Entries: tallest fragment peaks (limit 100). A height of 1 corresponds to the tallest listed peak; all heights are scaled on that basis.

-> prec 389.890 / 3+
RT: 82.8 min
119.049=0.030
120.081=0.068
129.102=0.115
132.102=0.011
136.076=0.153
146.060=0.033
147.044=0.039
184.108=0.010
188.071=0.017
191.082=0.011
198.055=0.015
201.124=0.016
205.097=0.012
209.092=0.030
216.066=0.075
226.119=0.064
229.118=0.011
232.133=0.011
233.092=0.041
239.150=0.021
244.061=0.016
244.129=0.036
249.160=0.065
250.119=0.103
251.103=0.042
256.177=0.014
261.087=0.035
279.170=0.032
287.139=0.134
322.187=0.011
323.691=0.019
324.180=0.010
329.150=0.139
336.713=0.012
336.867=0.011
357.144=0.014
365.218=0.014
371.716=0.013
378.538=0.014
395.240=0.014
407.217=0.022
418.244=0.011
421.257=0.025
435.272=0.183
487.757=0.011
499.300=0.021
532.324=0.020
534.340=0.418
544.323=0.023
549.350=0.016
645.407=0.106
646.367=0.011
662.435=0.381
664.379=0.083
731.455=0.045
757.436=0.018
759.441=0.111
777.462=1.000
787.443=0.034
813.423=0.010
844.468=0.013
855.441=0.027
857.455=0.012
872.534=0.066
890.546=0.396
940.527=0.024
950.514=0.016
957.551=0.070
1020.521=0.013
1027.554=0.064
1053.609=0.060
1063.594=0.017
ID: NYIDKVRFL - very strong
Calculated monoisotopic mass: 1166.6448 Da; Bonds covered: 8 of 8; Source protein: Vimentin (VIM, P08670); Organism: Homo sapiens; Residues whose order the peaks leave open: none
Fragment matches:
- 120.081: imm F
- 132.102: y1
- 136.076: imm Y
- 201.124: ID-CO internal
- 229.118: ID internal
- 244.129: DK internal
- 250.119: a2
- 256.177: VR internal
- 261.087: b2-NH3
- 279.170: y2
- 418.244: y3-NH3
- 435.272: y3
- 499.300: DKVR internal
- 534.340: y4
- 645.407: y5-NH3
- 662.435: y5
- 777.462: y6
- 872.534: y7-H2O
- 890.546: y7
- 1053.609: y8

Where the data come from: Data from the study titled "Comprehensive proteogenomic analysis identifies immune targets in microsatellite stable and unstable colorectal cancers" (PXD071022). The sample under study is from Homo sapiens. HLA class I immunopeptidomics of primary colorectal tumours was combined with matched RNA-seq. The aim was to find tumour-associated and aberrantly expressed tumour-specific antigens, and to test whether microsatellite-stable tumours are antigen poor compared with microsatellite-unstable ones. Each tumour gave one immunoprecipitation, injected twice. Sample conditions: material: primary tumor tissue (large intestine); clinical group: colorectal adenocarcinoma; extract: HLA class I peptides (W6/32 immunoprecipitation). Digestion enzyme: none used. Acquired on Orbitrap Ascend.